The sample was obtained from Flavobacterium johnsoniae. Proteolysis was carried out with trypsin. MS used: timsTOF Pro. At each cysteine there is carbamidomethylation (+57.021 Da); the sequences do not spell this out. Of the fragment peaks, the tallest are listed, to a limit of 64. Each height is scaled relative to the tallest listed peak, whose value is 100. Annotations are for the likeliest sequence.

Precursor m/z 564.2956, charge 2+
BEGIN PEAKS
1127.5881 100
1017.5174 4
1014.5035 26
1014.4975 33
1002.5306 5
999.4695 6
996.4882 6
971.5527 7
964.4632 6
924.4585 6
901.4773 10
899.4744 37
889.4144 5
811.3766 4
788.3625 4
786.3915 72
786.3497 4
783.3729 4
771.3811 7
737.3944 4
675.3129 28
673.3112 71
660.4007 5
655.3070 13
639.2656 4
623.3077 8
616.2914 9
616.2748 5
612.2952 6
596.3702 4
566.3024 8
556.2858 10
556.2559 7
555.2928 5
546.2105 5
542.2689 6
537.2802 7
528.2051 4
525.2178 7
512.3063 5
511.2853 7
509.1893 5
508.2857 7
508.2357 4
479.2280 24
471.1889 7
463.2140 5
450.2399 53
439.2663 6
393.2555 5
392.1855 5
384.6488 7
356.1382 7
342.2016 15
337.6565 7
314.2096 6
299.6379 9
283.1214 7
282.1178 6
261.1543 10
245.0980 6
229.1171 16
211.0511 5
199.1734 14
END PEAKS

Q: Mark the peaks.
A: 261.1543 -> y3 | 479.2280 -> y5 | 616.2914 -> y6 | 673.3112 -> y7 | 786.3915 -> y8 | 899.4744 -> y9 | 450.2399 -> y9 2+ | 1014.5035 -> y10 | 229.1171 -> b2 | 342.2016 -> b3 | 512.3063 -> b5 | 924.4585 -> b9 | 299.6379 -> y6-H2O 2+ | 996.4882 -> y10-H2O | 314.2096 -> a3 | 555.2928 -> parent-H2O 2+ | 1127.5881 -> parent | 282.1178 -> internal GHS | 356.1382 -> internal HSM

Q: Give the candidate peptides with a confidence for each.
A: IDILGHSMGGK
Probability correct: 99%

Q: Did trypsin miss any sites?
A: Missed cleavages: none.